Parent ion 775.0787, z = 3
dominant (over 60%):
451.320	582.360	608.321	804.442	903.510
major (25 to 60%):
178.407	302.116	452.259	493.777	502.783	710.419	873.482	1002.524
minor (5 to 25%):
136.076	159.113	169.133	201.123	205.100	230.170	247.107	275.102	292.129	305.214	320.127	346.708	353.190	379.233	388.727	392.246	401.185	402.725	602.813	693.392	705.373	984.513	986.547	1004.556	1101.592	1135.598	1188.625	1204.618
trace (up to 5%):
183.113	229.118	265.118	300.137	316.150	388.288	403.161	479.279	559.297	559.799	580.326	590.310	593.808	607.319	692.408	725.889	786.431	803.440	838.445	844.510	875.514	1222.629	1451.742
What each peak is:
| m/z | ion |
|---|---|
| 451.320 | y1 |
| 582.360 | y2 |
| 710.419 | y3 |
| 873.482 | y4 |
| 1002.524 | y5 |
| 1101.592 | y6 |
| 1188.625 | y7 |
| 392.246 | b1 |
| 479.279 | b2 |
| 608.321 | b3 |
| 705.373 | b4 |
| 804.442 | b5 |
| 903.510 | b6 |
| 1004.556 | b7 |
| 1135.598 | b8 |
| 1222.629 | b9 |
| 692.408 | y3-H2O |
| 693.392 | y3-NH3 |
| 984.513 | y5-H2O |
| 590.310 | b3-H2O |
| 786.431 | b5-H2O |
| 986.547 | b7-H2O |
| 1204.618 | b9-H2O |
| 580.326 | a3 |
| 875.514 | a6 |
| 183.113 | int(VT-H2O) |
| 201.123 | int(VT) |
| 229.118 | int(VE) |
| 292.129 | int(YQ) |
| 302.116 | int(TMS-H2O) |
| 316.150 | int(SVE) |
| 320.127 | int(TMS) |
| 136.076 | immonium Y |
| 305.214 | cleaved tag |
Assignment: (tmtpro)-SSEPVVTMSVEYQMK(tmtpro)
How sure: 99%
Mods: a TMTpro tag on the N-terminus and a TMTpro tag on K15; Chemical formula: C89[13C]14H169N19[15N]4O32S2; Monoisotopic mass: 2322.2097 Da; Mass error: +2.0 ppm; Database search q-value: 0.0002; From protein: Protein SON (SON, P18583); Protein positions: 259-273; Protein's organism: Homo sapiens; Residues the ladder does not order: none

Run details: Taxon: Homo sapiens. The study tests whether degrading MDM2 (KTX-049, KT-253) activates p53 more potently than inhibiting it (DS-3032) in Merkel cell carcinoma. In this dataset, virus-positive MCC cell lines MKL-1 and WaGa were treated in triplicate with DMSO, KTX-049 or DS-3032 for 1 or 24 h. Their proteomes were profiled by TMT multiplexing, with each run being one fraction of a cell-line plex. Cells lysed in 8 M urea/EPPS, reduced (TCEP), alkylated (iodoacetamide), methanol-chloroform precipitated, trypsin digested, TMT labelled and fractionated; analysed on Orbitrap Fusion Lumos. The digestion used trypsin. Acquisition details: instrument Orbitrap Fusion Lumos, fragmentation HCD.